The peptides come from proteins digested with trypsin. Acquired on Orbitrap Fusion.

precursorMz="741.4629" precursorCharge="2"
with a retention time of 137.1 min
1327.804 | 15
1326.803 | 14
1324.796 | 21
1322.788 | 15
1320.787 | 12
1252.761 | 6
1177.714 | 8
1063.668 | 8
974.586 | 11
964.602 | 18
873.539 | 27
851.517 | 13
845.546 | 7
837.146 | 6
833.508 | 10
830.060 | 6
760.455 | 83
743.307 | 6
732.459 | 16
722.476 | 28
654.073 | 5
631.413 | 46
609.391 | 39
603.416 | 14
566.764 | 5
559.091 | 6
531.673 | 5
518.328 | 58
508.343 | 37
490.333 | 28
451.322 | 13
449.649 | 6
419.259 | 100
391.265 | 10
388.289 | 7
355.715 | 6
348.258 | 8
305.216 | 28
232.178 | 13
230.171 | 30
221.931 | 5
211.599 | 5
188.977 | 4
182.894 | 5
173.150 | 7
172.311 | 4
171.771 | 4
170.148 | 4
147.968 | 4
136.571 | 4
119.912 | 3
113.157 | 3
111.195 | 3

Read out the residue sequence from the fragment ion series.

The precursor at m/z 741.4629, charge 2+, has a neutral mass of 1480.911 Da.

y series, read from the C-terminus, beginning at water plus a proton (19.018):
y1 451.322: +432.304 = K(+304.21)
y2 508.343: +57.021 = G
y3 609.391: +101.048 = T
y4 722.476: +113.085 = L/I
y5 851.517: +129.041 = E
y6 964.602: +113.085 = L/I
y7 1063.668: +99.066 = V
Final y -> MH+: 418.25 = N with the terminal +304.21

b ladder, starting at 1.007 for a proton, read from the N-terminus:
b1 419.259: +418.252 = N with the terminal +304.21
b2 518.328: +99.069 = V
b3 631.413: +113.085 = L/I
b4 760.455: +129.042 = E
b5 873.539: +113.084 = L/I
b6 974.586: +101.047 = T
From the end of the b ladder to the whole peptide (MH+, less water): 489.32 = perhaps G + K(+304.21) (order unknown)

Sequence matched: [+304.2071]-NVLELTGK[+304.2071] (theoretical mass 1480.911 Da). These steps cannot tell L from I.

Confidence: 0.99
Ions assigned: b1 at 419.259, b4 at 760.455, b2 at 518.328, b3 at 631.413, y3 at 609.391, y2 at 508.343, y4 at 722.476, a2 at 490.333, tag ion at 305.216, b5 at 873.539, y6 at 964.602, prec-H2O++ at 732.459, a3 at 603.416, y1 at 451.322, y5 at 851.517, b6 at 974.586, a1 at 391.265, y5-H2O at 833.508, y7 at 1063.668, a5 at 845.546